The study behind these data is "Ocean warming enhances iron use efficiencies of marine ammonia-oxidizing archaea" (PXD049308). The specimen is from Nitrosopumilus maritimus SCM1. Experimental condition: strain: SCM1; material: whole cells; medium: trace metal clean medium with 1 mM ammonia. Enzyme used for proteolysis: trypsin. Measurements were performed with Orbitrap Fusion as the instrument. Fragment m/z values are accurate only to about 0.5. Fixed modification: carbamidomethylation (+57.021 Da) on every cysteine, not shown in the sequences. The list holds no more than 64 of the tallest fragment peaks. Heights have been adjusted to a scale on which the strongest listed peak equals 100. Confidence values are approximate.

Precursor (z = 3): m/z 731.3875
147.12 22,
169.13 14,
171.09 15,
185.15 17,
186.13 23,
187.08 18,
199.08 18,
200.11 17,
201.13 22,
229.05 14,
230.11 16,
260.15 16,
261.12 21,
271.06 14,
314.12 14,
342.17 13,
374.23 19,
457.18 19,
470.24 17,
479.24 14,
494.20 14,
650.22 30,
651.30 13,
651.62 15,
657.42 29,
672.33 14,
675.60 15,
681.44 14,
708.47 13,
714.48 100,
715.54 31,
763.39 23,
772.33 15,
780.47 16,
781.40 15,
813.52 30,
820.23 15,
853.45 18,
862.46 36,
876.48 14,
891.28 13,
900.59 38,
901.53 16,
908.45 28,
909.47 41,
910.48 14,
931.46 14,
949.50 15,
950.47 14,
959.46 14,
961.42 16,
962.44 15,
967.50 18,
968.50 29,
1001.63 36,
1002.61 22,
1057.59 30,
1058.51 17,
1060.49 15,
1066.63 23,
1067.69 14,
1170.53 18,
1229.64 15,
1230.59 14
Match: NDYQEIVSEITSVGGNLLLK (prob. 99%)
Theoretical neutral mass: 2191.1372 Da | Error: +1.6 ppm | Bonds covered: 12 of 19 | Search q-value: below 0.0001 | Protein: Thiamine biosynthesis ATP pyrophosphatase-like protein (Nmar_0048, A9A539) | Protein positions: 97-116 | Organism: Nitrosopumilus maritimus | Residues whose order the peaks leave open: N1-D2, Y3-E5, E9-I10, G15-L18
Fragment ions:
mz,ion
714.48,y7
900.59,y9
1001.63,y10
862.46,b7
650.22,b5
813.52,y8
657.42,y6
763.39,b6
1002.61,y10 iso1
147.12,y1
901.53,y9 iso1
260.15,y2
230.11,b2
949.50,b8
1060.49,b9-H2O
772.33,y15++
681.44,b12-H2O++
931.46,b8-H2O
651.30,b5 iso1